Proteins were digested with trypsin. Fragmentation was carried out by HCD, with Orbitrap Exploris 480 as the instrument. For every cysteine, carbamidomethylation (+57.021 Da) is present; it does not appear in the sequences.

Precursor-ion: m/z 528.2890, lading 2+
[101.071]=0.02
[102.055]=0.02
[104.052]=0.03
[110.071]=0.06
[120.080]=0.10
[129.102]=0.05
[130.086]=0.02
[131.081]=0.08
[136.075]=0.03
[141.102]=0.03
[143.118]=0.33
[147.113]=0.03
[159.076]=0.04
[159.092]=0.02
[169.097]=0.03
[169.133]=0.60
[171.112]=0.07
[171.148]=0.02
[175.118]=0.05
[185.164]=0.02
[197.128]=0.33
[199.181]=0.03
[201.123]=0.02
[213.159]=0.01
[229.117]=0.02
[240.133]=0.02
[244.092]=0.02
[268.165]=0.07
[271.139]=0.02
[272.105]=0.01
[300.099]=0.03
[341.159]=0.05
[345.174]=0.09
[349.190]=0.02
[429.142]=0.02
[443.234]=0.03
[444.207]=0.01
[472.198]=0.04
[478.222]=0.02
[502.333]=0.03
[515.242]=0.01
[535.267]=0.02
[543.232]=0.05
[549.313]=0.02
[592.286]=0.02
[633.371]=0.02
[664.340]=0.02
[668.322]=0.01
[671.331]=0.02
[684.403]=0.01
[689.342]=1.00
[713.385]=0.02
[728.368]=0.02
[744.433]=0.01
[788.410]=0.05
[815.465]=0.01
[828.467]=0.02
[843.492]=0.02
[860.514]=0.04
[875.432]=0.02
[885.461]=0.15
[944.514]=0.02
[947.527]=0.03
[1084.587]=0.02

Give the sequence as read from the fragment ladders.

Neutral mass 1054.563 Da (precursor m/z 528.2890, 2+).

y ions: C-terminus first, starting mass water plus a proton (19.018):
y1 147.113: +128.095 = K
y3 349.190: +202.077 = a mass that would fit A + M, or D + S, or T + T
y4 535.267: +186.077 = W
y5 592.286: +57.019 = G
y6 689.342: +97.056 = P
y7 788.410: +99.068 = V
y8 885.461: +97.051 = P
The gap from the last y ion to the whole peptide (MH+) is 170.11, which corresponds to a mass that would fit A + V, or G + L/I

Series: b; read from: N-terminus; start: a proton (1.007):
b2 171.112: +170.105 = a mass that would fit A + V, or G + L/I
b3 268.165: +97.053 = P

What the steps support is [170.105 Da]PVPGW[202.077 Da]K; they leave the rest open.

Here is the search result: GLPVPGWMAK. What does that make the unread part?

GL weighs 170.106, for the gap of 170.105.
MA weighs 202.078, for the gap of 202.077.
Total: 1054.563 Da calculated, 1054.563 Da from the precursor.

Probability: 99%
Peak identities: y1 = 147.113 | y3 = 349.190 | y4 = 535.267 | y5 = 592.286 | y6 = 689.342 | y6²⁺ = 345.174 | y7 = 788.410 | y8 = 885.461 | y8²⁺ = 443.234 | b2 = 171.112 | b3 = 268.165 | y1-H2O = 129.102 | y1-NH3 = 130.086 | y2-NH3 = 201.123 | a2 = 143.118 | internal-PV-CO = 169.133 | internal-PV = 197.128 | internal-PGW = 341.159 | internal-PGWM = 472.198 | internal-PVPGWM = 668.322 | Imm-M = 104.052 | Imm-W = 159.092